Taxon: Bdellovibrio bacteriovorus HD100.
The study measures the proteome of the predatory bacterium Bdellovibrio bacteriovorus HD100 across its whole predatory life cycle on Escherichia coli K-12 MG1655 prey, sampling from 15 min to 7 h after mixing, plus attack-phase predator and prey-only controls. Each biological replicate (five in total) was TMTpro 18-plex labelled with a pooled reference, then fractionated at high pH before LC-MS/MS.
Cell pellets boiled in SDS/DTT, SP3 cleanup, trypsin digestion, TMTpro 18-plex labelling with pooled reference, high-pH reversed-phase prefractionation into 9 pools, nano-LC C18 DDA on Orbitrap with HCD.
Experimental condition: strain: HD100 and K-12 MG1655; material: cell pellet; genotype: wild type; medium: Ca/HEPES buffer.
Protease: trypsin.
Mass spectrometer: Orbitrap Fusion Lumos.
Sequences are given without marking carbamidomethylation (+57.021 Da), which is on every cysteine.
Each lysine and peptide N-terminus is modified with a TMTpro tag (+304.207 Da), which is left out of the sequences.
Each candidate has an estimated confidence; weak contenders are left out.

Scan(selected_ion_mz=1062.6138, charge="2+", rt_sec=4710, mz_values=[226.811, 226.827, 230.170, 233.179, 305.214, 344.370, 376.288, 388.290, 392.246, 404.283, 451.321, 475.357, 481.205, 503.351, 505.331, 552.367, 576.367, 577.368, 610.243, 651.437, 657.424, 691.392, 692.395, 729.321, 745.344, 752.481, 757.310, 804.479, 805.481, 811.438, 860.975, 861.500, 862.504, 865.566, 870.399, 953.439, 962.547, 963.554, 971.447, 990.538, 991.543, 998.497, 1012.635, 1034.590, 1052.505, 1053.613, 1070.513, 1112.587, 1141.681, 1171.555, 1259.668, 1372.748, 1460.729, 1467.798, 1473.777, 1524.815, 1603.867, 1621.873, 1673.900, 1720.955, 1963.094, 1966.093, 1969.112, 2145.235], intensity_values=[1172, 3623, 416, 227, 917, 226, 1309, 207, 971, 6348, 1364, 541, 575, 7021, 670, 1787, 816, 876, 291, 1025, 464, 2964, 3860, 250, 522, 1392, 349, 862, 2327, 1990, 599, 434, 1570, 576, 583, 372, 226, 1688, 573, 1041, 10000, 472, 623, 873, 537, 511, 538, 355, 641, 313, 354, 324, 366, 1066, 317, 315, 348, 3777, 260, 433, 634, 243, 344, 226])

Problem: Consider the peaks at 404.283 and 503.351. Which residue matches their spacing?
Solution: Measured gap 99.068 versus residue mass 99.068: a match to valine (V).

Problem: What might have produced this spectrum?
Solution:
#1 VVPGPGGDEFLTVTK (0.99)

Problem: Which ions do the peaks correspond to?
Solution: 305.214 (intact tag), 376.288 (a_1), 404.283 (b_1), 451.321 (y_1), 475.357 (a_2), 481.205 (internal PGPGGD), 503.351 (b_2), 552.367 (y_2), 651.437 (y_3), 657.424 (b_4), 752.481 (y_4), 811.438 (y_13^2+), 860.975 (y_14^2+), 865.566 (y_5), 1012.635 (y_6), 1053.613 (precursor-H2O^2+), 1112.587 (b_9), 1141.681 (y_7), 1259.668 (b_10), 1372.748 (b_11), 1467.798 (y_11), 1473.777 (b_12), 1524.815 (y_12), 1603.867 (y_13-H2O), 1621.873 (y_13), 1673.900 (b_14), 1720.955 (y_14)

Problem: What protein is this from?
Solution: Oxidoreductase family protein (Bd1496, Q6MMX6), residues 245 to 259.

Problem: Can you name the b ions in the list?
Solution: b1, b2, b4, b9, b10, b11, b12 and b14.